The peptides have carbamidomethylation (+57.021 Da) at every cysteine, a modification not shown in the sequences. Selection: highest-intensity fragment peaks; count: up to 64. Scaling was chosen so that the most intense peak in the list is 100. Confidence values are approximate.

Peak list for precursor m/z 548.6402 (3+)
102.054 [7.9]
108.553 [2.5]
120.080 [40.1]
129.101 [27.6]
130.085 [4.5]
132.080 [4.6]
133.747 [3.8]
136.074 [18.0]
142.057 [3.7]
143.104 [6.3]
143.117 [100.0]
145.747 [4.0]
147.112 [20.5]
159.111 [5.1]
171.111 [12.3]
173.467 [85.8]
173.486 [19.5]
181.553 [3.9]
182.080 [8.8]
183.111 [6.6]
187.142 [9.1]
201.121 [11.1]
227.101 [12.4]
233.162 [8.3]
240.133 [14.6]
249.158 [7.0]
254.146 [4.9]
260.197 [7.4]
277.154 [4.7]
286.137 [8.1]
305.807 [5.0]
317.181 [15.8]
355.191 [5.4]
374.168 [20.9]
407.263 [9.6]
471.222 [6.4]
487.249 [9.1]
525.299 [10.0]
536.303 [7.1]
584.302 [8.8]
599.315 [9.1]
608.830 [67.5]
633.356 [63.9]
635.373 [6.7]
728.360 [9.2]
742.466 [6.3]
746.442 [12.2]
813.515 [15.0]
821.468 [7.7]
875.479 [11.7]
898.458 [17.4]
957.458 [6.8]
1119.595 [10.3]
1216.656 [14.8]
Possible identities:
* GIEKPPFELPEFIK	firm
Elemental formula: C80H122N16O21; Error: +1.0 ppm; Explained intensity: 63%; Neutral mass: 1642.899 Da; Residues the ladder does not order: G1-I2, E3-K4, P6-F7
Explained peaks:
143.117: a2
608.830: y10 2+
633.356: y5
120.080: imm(F)
129.101: y1-H2O
374.168: int. PFE
147.112: y1
898.458: b8
317.181: y5 2+
1216.656: y10
227.101: int. PE
171.111: b2
746.442: y6
875.479: y7
1119.595: y9
525.299: b5
407.263: y3
487.249: int. PFEL
584.302: int. PPFEL
102.054: imm(E)
260.197: y2
536.303: y4
471.222: int. PPFE
254.146: b5-H2O 2+
130.085: y1-NH3

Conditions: organism=Labeo rohita. The sample: material: intestine tissue; treatment: vehicle (PBS injection); time: 48 hours post infection. Proteolytic enzyme: trypsin. Acquired on Orbitrap Fusion with HCD.